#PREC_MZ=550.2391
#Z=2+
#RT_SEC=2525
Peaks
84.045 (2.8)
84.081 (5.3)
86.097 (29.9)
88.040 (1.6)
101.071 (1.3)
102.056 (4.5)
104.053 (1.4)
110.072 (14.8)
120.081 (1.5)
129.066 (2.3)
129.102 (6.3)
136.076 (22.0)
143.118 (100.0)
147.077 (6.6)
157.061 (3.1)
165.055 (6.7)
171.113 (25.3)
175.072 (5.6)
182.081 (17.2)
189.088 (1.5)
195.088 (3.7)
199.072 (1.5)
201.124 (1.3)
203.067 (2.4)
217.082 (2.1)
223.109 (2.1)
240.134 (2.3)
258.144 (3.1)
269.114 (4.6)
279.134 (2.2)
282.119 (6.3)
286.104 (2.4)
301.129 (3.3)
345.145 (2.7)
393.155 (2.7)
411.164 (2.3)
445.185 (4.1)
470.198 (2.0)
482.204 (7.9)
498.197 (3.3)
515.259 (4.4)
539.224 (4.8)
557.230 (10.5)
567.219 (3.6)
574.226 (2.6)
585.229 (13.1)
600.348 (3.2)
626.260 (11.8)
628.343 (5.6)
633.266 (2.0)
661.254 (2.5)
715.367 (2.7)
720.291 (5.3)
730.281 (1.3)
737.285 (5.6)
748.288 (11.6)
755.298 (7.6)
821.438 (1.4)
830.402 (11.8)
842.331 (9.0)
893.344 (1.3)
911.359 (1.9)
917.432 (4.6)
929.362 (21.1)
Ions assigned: 84.05 -> immonium E-H2O, 86.10 -> immonium L/I, 102.06 -> immonium E, 110.07 -> immonium H, 136.08 -> immonium Y, 143.12 -> a2+, 147.08 -> internal SS-CO, 157.06 -> internal SS-H2O, 171.11 -> b2+, 175.07 -> internal SS, 182.08 -> y1+, 189.09 -> internal SE-CO, 195.09 -> internal GH, 199.07 -> internal SE-H2O, 201.12 -> internal IS, 217.08 -> internal SE, 240.13 -> b3-H2O+, 258.14 -> b3+, 282.12 -> internal SGH, 301.13 -> internal HY, 345.15 -> y2+, 411.16 -> internal ESGH, 445.19 -> internal SGHY, 482.20 -> y3+, 539.22 -> y4+, 626.26 -> y5+, 737.29 -> y6-H2O+, 755.30 -> y6+, 842.33 -> y7+, 911.36 -> y8-H2O+, 929.36 -> y8+
Putative peptide: GISSESGHYY
Probability: 0.99
Chemical formula: C48H66N12O18 | Mass error: +1.7 ppm | Matched intensity: 71% | Order not fixed by the main ion series: G1-I2
Apparently also in the isolation window: RSSPSLSDSY, 2+, precursor 549.76. Ions: 269.11 -> y2+, 515.26 -> b5+, 628.34 -> b6+, 830.40 -> b8+, 917.43 -> b9+

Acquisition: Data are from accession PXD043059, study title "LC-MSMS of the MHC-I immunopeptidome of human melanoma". Taxon: Homo sapiens. These peptides were analyzed without prior protease digestion. Which instrument? orbitrap.